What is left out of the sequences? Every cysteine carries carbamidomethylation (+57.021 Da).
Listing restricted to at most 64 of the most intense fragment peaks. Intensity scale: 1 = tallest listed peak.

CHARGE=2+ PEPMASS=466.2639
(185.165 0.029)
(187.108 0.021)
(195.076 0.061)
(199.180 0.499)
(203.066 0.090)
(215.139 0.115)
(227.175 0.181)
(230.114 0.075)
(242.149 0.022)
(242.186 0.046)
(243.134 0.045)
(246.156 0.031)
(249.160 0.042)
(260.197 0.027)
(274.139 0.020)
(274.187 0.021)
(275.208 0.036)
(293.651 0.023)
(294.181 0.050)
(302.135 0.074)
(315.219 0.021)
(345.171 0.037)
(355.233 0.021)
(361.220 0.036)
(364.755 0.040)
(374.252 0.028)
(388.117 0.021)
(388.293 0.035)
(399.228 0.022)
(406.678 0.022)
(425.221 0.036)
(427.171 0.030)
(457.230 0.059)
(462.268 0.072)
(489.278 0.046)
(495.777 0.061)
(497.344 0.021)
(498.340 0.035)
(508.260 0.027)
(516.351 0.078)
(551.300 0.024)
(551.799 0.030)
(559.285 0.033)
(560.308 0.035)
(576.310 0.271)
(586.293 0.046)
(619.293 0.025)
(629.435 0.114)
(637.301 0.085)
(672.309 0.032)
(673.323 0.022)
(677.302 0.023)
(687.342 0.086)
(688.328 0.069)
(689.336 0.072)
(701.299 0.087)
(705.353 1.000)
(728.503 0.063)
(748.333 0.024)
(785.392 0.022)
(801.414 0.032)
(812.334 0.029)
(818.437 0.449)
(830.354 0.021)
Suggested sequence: ILENTSVR - confident
Elemental formula: C39H70N12O14
Theoretical neutral mass: 930.5134 Da
Precursor error: -0.2 ppm
Bond coverage: 6 of 7
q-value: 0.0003
Taxon: Chaetomium thermophilum
Order not shown by the fragments: V7-R8
Peak assignments: y6 705.35 | a2 199.18 | y7 818.44 | y5 576.31 | b2 227.18 | int(LE-CO) 215.14 | y6-H2O 687.34 | y4 462.27 | y6-NH3 688.33 | int(LE) 243.13 | y3 361.22 | y5-NH3 559.29 | y7-NH3 801.41 | int(SV) 187.11 | y2 274.19

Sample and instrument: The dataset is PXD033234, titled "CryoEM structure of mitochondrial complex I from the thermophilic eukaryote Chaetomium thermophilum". The sample was prepared from Thermochaetoides thermophila. Experimental condition: material: purified mitochondrial complex I. Enzyme: trypsin. Acquisition: HCD on Orbitrap Fusion Lumos.